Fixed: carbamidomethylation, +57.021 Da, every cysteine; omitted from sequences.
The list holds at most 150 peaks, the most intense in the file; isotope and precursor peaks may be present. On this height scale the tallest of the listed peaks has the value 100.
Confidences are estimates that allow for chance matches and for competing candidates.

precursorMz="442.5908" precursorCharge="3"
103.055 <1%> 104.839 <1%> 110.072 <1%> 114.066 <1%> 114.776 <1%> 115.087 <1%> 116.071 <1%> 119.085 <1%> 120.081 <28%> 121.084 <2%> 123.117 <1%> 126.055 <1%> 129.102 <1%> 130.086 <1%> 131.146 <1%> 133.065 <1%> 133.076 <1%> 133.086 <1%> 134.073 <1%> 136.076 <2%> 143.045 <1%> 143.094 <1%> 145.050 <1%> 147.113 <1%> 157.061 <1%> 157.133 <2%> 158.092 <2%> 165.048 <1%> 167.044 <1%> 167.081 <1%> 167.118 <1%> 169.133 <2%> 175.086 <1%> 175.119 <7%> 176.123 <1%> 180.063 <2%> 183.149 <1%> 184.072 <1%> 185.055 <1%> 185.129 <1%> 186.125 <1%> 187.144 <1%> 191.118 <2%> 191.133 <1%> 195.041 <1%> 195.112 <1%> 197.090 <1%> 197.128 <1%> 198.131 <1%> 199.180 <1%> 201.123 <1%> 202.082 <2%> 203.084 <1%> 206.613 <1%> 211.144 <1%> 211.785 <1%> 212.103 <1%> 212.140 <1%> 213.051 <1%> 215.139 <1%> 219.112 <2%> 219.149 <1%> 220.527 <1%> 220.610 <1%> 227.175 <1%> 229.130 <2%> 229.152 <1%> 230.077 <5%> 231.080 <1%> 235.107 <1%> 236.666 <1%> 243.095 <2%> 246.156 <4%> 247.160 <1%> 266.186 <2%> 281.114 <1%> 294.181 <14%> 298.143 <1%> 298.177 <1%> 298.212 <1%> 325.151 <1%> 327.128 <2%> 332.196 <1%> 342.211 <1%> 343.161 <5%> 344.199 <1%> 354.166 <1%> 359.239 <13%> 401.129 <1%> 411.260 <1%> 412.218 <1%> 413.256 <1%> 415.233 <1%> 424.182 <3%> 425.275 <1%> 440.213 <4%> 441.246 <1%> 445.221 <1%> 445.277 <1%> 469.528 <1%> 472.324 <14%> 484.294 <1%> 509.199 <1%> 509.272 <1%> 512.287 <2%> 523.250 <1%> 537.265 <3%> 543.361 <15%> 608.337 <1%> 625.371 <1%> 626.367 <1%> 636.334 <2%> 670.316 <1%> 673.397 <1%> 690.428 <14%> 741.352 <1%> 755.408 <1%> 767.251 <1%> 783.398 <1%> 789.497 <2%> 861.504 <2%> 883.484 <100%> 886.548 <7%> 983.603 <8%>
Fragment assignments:
120.081  F immonium
543.361  y5
294.181  int PPV
690.428  y6
472.324  y4
359.239  y3
983.603  y9
175.119  y1
886.548  y8
230.077  b2
343.161  b3
246.156  y2
440.213  b4
537.265  b5
229.130  y2-NH3
512.287  int PPVFA
157.133  int AI-CO
169.133  int PV-CO
202.082  a2
219.112  int FA
191.118  int FA-CO
636.334  b6
121.084  F immonium iso1
158.092  y1-NH3
789.497  y7
441.246  int PPVF
185.129  int AI
197.128  int PV
332.196  int FAI
342.211  y3-NH3
783.398  b7
199.180  int II-CO
195.112  int PP
236.666  y4++
325.151  b3-H2O
298.212  int AII
509.272  a5
211.144  int IP
167.118  int PP-CO
227.175  int II
231.080  b2 iso1
415.233  int PVFA
412.218  a4
344.199  int PVF
608.337  a6
625.371  int PPVFAI
183.149  int IP-CO
755.408  a7
176.123  y1 iso1
203.084  a2 iso1
445.277  int FAII
213.051  b2-NH3
673.397  y6-NH3
198.131  int PV iso1
247.160  y2 iso1
ID: NDIPPVFAIIAR
Estimated probability: 50%
Not ruled out: NDLPPVFAIIAR (50%)
The sequence fits with Ile and with Leu.
Observed mass: 1324.751 Da

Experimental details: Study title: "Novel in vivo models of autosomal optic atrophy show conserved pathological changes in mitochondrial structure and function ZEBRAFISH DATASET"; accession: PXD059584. Sample organism: Danio rerio. Experimental condition: material: larval heads. Digested with trypsin. The instrument was Q Exactive. Multiply charged fragments may be listed at their singly charged m/z, since the data were charge-deconvoluted.